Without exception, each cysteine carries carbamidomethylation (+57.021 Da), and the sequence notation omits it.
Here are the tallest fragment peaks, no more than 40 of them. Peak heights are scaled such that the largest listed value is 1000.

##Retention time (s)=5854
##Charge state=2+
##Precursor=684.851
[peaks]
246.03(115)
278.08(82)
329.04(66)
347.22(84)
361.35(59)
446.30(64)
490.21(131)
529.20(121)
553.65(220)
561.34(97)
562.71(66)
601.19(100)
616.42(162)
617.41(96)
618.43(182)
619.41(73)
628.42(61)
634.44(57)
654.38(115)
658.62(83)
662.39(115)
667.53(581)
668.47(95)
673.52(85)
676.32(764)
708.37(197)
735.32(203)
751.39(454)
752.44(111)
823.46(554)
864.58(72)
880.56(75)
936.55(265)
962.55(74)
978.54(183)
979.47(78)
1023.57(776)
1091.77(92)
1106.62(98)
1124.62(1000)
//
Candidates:
1) YNINIASM[Oxidation]TLGR (confidence 0.90)
Chemical formula: C58H97N17O19S; Calculated monoisotopic mass: 1367.6867 Da; Share of listed intensity explained: 32%; Backbone bonds with an ion: 5 of 11; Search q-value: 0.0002; From protein: D-3-phosphoglycerate dehydrogenase (serA, A0A0H3KDB7)
Ion assignments: p-H2O^2 = 676.32, y7 = 751.39, y9 = 978.54, b5 = 618.43, y9^2 = 490.21, y6-H2O = 662.39, y7 M+1 = 752.44, b5-NH3 = 601.19, y10 = 1091.77, b2 = 278.08, y9 M+1 = 979.47, b5 M+1 = 619.41, y8 = 864.58, y4 = 446.30

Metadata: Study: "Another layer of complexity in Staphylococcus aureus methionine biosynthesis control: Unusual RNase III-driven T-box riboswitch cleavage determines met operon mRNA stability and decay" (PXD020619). The biological source of the sample is Staphylococcus aureus subsp. aureus str. Newman. Proteins were digested with trypsin. The method of fragmentation was CID. Expect fragment mass errors of up to 0.5 m/z.